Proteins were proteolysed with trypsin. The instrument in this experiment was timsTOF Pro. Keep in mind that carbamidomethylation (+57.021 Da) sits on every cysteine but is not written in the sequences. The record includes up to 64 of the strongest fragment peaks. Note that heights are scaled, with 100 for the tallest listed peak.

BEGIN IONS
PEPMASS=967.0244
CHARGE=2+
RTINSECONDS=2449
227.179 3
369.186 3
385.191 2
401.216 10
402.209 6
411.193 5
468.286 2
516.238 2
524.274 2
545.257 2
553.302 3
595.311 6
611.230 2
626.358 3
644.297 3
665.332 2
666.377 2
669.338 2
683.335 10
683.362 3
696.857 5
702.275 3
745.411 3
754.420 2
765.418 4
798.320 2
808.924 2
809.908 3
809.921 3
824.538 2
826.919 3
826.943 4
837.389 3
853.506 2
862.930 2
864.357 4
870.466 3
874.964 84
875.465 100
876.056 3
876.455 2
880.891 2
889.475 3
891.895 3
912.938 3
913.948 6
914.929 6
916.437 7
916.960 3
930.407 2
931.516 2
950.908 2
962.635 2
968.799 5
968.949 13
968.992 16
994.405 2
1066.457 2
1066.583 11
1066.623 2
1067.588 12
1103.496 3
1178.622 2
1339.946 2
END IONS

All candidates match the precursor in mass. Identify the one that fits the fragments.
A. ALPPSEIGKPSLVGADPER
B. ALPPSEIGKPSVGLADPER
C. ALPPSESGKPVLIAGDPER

Choose C, ALPPSESGKPVLIAGDPER. b and y ions with a match: 7 for A, 6 for B and 9 for C.

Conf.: 0.99
Peaks accounted for:
401.216,y3
516.238,y4
595.311,b6
626.358,y12++
644.297,y6
870.466,y8
874.964,y17++
875.465,y17++ 13C
931.516,y18++
1066.583,y10
1067.588,y10 13C